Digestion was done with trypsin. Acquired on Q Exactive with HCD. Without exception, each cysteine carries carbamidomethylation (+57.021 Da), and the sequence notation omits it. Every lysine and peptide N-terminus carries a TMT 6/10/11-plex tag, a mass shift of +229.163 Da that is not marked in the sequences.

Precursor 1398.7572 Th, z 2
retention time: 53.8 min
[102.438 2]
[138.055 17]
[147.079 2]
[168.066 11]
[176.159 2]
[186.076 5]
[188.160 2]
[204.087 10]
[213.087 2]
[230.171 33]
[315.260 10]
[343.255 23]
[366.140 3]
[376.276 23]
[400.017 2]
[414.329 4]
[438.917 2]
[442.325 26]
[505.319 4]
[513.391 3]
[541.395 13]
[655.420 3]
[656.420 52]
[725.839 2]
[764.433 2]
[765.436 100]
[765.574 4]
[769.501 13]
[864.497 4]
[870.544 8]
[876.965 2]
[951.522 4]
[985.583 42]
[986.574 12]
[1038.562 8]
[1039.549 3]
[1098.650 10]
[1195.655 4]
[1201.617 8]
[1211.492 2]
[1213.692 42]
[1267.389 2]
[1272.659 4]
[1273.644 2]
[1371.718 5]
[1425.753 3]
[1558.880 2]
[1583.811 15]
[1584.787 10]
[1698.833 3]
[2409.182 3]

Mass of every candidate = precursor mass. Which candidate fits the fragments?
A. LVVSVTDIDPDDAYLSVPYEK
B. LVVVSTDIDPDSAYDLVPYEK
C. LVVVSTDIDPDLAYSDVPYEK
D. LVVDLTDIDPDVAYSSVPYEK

(D)

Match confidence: 0.99
Assigned peaks:
ion	m/z
DP internal	213.087
intact tag	230.171
a1	315.260
b1	343.255
y1	376.276
a2	414.329
b2	442.325
y2	505.319
a3	513.391
b3	541.395
b4	656.420
y4	765.436
b5	769.501
y5	864.497
b6	870.544
y6	951.522
b7	985.583
y7	1038.562
b8	1098.650
b9-H2O	1195.655
y8	1201.617
b9	1213.692
y9	1272.659
y10	1371.718
b11	1425.753
y12	1583.811
y13	1698.833